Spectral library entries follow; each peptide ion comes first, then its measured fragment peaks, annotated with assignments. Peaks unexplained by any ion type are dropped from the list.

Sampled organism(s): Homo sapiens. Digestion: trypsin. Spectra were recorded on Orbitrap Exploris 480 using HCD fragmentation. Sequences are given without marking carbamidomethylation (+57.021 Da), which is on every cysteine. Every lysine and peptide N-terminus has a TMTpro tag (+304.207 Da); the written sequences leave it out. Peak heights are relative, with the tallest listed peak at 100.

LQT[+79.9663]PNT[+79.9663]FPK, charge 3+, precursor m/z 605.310
120.081 17 imm F
212.103 4 int PN
274.690 30 y(2) 2+
305.214 15 intact tag
390.303 6 a(1)
418.298 29 b(1)
451.320 58 y(1)
546.357 34 b(2)
548.373 100 y(2)
629.394 46 b(3)-H3PO4
695.441 8 y(3)
778.477 5 y(4)-H3PO4
840.490 6 b(5)-H3PO4
P(correct): 0.99

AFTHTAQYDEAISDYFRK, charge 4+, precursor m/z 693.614
110.071 100 imm H
120.081 41 imm F
136.076 14 imm Y
239.115 9 int TH
305.215 15 intact tag
372.212 8 b(4)-H2O 2+
376.252 15 b(1)
381.217 26 b(4) 2+
422.736 32 b(5)-H2O 2+
431.741 24 b(5) 2+
451.320 32 y(1)
458.254 17 b(6)-H2O 2+
459.280 15 y(4) 2+
467.260 7 b(6) 2+
523.320 28 b(2)
531.291 11 b(7) 2+
606.358 20 b(3)-H2O
624.367 67 b(3)
652.370 8 y(8) 2+
716.891 10 y(9) 2+
761.430 13 b(4)
774.404 14 y(10) 2+
855.935 21 y(11) 2+
1006.013 8 y(14) 2+
1119.617 10 y(6)
P(correct): 0.99

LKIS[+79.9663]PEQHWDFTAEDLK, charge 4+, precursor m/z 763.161
110.071 100 imm H
120.081 16 imm F
159.092 31 imm W
305.215 20 intact tag
355.162 15 int PEQ
418.299 17 b(1)
425.803 15 b(2) 2+
451.320 87 y(1)
516.857 73 b(4)-H3PO4 2+
541.303 13 b(8) 3+
564.404 64 y(2)
603.331 12 b(9) 3+
629.904 39 b(6)-H3PO4 2+
641.672 43 b(10) 3+
678.891 21 b(6) 2+
679.433 57 y(3)
693.933 89 b(7)-H3PO4 2+
742.923 39 b(7) 2+
808.474 46 y(4)
879.510 52 y(5)
980.559 29 y(6)
1127.627 19 y(7)
1242.652 21 y(8)
P(correct): 0.99

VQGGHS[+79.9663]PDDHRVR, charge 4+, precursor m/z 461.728
110.071 50 imm H
175.119 13 y(1)
274.187 5 y(2)
275.664 19 y(4)-NH3 2+
284.177 100 y(4) 2+
294.167 4 int HR
305.214 11 intact tag
341.691 9 y(5) 2+
376.288 8 a(1)
392.226 5 b(5) 2+
404.283 26 b(1)
413.262 6 y(3)-NH3
426.736 11 b(6)-H3PO4 2+
447.731 16 y(7) 2+
482.241 13 y(8)-H3PO4 2+
532.341 6 b(2)
532.774 4 b(8)-H3PO4 2+
550.321 5 y(4)-NH3
550.771 4 y(9)-H3PO4 2+
567.347 10 y(4)
589.362 5 b(3)
590.289 9 b(9)-H3PO4 2+
607.792 10 y(11)-H3PO4 2+
629.358 4 b(4)-NH3
646.385 19 b(4)
671.823 4 y(12)-H3PO4 2+
P(correct): 0.99

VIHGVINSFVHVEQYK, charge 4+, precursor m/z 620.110
110.071 100 imm H
120.081 11 imm F
209.140 6 int VH-CO
228.135 5 int IN
237.135 6 int VH
305.215 8 intact tag
327.716 24 b(3) 2+
356.228 50 b(4) 2+
376.288 5 a(1)
404.283 28 b(1)
405.760 20 b(5) 2+
451.319 35 y(1)
462.302 8 b(6) 2+
489.373 5 a(2)
517.367 48 b(2)
519.324 12 b(7) 2+
553.836 18 b(8)-H2O 2+
562.840 17 b(8) 2+
614.382 16 y(2)
627.372 6 b(9)-H2O 2+
654.426 6 b(3)
685.910 6 b(10) 2+
742.438 8 y(3)
871.486 19 y(4)
970.555 9 y(5)
1107.622 6 y(6)
P(correct): 0.99

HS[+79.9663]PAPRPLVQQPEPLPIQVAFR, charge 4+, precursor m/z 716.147
110.071 6 imm H
175.119 6 y(1)
183.149 31 int PL-CO
199.108 13 int PE-CO
211.144 11 int PL
227.102 21 int PE
339.203 11 int PIQ
389.184 6 b(4) 2+
415.748 11 y(7) 2+
442.273 8 b(1)
489.931 9 b(10) 3+
492.293 7 y(4)
511.295 43 b(2)-H3PO4
571.841 7 b(8)-H3PO4 2+
620.351 22 y(5)
620.828 8 b(8) 2+
621.379 19 b(9)-H3PO4 2+
670.363 23 b(9) 2+
685.404 26 b(10)-H3PO4 2+
691.425 7 int PRPLVQ
733.434 9 y(6)
734.390 24 b(10) 2+
749.434 31 b(11)-H3PO4 2+
798.421 25 b(11) 2+
830.487 85 y(7)
862.481 12 b(13)-H3PO4 2+
1040.625 100 y(9)
1266.720 21 y(11)
P(correct): 0.99